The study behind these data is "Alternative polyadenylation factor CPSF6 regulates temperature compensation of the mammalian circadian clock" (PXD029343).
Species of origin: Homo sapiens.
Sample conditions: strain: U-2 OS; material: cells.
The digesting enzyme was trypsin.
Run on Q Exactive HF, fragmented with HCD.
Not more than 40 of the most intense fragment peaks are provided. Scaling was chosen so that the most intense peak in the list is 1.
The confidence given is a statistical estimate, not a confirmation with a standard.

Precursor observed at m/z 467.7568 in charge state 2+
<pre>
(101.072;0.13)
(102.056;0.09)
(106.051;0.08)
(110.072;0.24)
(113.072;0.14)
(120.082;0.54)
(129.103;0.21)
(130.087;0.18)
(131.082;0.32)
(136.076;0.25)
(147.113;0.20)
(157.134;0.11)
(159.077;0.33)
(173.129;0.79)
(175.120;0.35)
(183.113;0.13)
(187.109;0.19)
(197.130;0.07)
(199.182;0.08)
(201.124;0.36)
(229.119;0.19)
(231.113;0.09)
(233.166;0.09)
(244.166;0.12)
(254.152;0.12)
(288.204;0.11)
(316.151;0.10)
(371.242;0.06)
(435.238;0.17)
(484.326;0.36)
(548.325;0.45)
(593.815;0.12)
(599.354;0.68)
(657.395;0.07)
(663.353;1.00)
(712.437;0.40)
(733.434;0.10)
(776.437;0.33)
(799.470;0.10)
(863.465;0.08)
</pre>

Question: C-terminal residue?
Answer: Arginine (R)

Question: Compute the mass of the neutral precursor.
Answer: Multiplying (m/z − 1.00728) by 2 gives a neutral mass of 933.499 Da.

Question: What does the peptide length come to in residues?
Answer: 8 residues.

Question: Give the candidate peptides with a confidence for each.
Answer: ASLDLM(ox)IR (prob. 0.99)

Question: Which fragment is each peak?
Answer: y1 = 175.120; y2 = 288.204; y3 = 435.238; y4 = 548.325; y5 = 663.353; y6 = 776.437; y7 = 863.465; b2 = 159.077; y3-CH4SO = 371.242; y4-CH4SO = 484.326; y5-CH4SO = 599.354; y6-CH4SO = 712.437; y7-CH4SO = 799.470; b3-H2O = 254.152; a2 = 131.082; a3 = 244.166; internal SLD = 316.151